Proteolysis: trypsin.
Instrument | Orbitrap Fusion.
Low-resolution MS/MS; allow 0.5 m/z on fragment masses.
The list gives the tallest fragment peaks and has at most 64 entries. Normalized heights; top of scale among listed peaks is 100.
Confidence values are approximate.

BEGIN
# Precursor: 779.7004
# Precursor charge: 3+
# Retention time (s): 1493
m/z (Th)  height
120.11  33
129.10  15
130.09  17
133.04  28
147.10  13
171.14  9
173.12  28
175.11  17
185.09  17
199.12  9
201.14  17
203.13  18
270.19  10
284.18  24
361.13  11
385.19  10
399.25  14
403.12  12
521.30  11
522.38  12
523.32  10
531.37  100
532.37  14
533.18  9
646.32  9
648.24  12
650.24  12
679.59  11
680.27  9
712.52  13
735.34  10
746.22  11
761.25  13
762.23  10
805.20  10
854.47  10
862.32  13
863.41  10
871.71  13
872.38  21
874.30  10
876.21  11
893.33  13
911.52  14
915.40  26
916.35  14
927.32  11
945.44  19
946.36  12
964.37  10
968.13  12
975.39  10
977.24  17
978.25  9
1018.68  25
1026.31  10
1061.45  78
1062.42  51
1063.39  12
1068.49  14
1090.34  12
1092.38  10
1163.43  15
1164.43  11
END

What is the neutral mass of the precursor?
The calculation (m/z − 1.00728) × 3 returns 2336.079 Da.

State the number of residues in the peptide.
Its length is 21 residues.

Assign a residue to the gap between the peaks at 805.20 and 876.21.
The residue matching the gap of 71.01 is alanine (A), residue mass 71.04.

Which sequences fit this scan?
SLC(cam)FSPNSQLLLTASDDGHM(ox)K 98%

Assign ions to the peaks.
F immonium 120.11
a2 173.12
y17^2 915.40
y16^2 872.38
y9 977.24
b2 201.14
y1-NH3 130.09
y1-H2O 129.10
y1 147.10
b8 893.33
y10 1090.34
y8 876.21
b3 361.13
y7 805.20
y9 isotope 978.25

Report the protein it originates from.
Uncharacterized protein (Ski8, Q9XZ19, Drosophila melanogaster), residues 217 to 237.

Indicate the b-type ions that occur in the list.
b2, b3 and b8.

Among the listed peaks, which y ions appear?
y1, y7, y8, y9, y10, y16 and y17.